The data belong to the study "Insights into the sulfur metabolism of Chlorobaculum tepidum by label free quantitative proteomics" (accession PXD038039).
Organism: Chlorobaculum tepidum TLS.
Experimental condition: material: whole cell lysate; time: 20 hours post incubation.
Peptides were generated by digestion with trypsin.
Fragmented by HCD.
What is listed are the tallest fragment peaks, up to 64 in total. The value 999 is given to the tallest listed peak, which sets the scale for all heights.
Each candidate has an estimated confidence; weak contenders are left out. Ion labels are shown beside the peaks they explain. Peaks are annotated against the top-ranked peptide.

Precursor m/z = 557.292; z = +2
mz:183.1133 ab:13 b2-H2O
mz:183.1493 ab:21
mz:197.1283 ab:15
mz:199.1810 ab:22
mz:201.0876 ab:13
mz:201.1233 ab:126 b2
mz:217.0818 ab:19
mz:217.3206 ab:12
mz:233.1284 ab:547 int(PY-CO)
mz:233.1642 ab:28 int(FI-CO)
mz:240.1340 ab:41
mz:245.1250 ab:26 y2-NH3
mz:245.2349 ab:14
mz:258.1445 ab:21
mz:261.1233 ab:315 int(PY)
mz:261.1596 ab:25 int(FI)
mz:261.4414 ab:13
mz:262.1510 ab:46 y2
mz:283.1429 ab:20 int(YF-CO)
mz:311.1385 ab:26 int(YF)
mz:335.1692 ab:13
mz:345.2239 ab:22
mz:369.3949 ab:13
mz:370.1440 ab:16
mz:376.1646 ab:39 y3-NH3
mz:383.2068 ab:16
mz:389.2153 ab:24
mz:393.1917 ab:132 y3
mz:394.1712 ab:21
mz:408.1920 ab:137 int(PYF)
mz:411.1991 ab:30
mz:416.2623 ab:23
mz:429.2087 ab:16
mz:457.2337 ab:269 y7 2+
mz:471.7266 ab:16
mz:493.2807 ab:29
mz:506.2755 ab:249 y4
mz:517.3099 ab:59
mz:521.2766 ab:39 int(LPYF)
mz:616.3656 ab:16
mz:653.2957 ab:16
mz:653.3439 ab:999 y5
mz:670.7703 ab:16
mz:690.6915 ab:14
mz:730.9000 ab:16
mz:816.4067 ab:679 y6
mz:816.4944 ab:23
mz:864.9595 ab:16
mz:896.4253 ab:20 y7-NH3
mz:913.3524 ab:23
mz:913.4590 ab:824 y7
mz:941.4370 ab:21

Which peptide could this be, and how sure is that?
* SLPYFIMSR	99%

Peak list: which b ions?
b2.